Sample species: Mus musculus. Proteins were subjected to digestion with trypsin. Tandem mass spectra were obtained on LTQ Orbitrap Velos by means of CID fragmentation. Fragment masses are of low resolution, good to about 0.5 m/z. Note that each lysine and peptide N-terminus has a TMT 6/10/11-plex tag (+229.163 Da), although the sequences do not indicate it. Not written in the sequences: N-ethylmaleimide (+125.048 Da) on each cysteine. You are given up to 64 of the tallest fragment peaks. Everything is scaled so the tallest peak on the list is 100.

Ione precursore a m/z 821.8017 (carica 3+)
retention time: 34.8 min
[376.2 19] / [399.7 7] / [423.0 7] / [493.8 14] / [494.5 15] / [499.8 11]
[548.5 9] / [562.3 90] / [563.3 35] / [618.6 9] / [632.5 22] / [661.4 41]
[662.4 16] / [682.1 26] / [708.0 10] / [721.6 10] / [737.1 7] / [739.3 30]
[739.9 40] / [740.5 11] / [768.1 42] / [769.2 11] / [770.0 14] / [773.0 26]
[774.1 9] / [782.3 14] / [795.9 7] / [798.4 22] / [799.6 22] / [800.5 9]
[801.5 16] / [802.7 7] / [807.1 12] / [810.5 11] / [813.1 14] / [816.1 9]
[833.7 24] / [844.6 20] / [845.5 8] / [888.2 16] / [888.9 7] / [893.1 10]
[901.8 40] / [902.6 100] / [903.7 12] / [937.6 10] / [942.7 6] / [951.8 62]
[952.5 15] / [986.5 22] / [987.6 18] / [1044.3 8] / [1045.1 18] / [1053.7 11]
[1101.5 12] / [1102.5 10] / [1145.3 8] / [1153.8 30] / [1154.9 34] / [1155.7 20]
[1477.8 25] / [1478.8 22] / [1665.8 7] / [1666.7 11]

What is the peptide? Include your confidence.
1. QKEGPPPAVDGMHVWK [secure, 99%]

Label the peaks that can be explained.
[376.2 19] [y1] / [399.7 7] [y4++] / [423.0 7] [b3++] / [493.8 14] [y6++] / [494.5 15] [unknown] / [499.8 11] [b5++]
[548.5 9] [b6++] / [562.3 90] [y2] / [563.3 35] [y2 iso1] / [618.6 9] [unknown] / [632.5 22] [b8++] / [661.4 41] [y3]
[662.4 16] [y3 iso1] / [682.1 26] [b9++] / [708.0 10] [unknown] / [721.6 10] [unknown] / [737.1 7] [unknown] / [739.3 30] [unknown]
[739.9 40] [b10++] / [740.5 11] [unknown] / [768.1 42] [b11++] / [769.2 11] [unknown] / [770.0 14] [unknown] / [773.0 26] [y12-H2O++]
[774.1 9] [unknown] / [782.3 14] [y12++] / [795.9 7] [unknown] / [798.4 22] [y4] / [799.6 22] [unknown] / [800.5 9] [unknown]
[801.5 16] [y13-H2O++] / [802.7 7] [unknown] / [807.1 12] [unknown] / [810.5 11] [y13++] / [813.1 14] [unknown] / [816.1 9] [p-H2O+++]
[833.7 24] [b12++] / [844.6 20] [b3] / [845.5 8] [b3 iso1] / [888.2 16] [unknown] / [888.9 7] [unknown] / [893.1 10] [b13-H2O++]
[901.8 40] [b13++] / [902.6 100] [unknown] / [903.7 12] [unknown] / [937.6 10] [unknown] / [942.7 6] [b14-H2O++] / [951.8 62] [b14++]
[952.5 15] [unknown] / [986.5 22] [y6] / [987.6 18] [unknown] / [1044.3 8] [unknown] / [1045.1 18] [unknown] / [1053.7 11] [y15++]
[1101.5 12] [y7] / [1102.5 10] [y7 iso1] / [1145.3 8] [unknown] / [1153.8 30] [unknown] / [1154.9 34] [unknown] / [1155.7 20] [unknown]
[1477.8 25] [b10] / [1478.8 22] [b10 iso1] / [1665.8 7] [b12] / [1666.7 11] [unknown]

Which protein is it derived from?
Prenylcysteine oxidase 1 (Pcyox1, Q9CQF9), residues 391 to 406.

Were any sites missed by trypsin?
The chain stayed uncut after K2, which makes 1.

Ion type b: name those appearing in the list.
b3, b5, b6, b8, b9, b10, b11, b12, b13 and b14.

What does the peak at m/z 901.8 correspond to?
The peak at m/z 901.8 is b13++: the first 13 residues (QKEGPPPAVDGMH), charge 2+.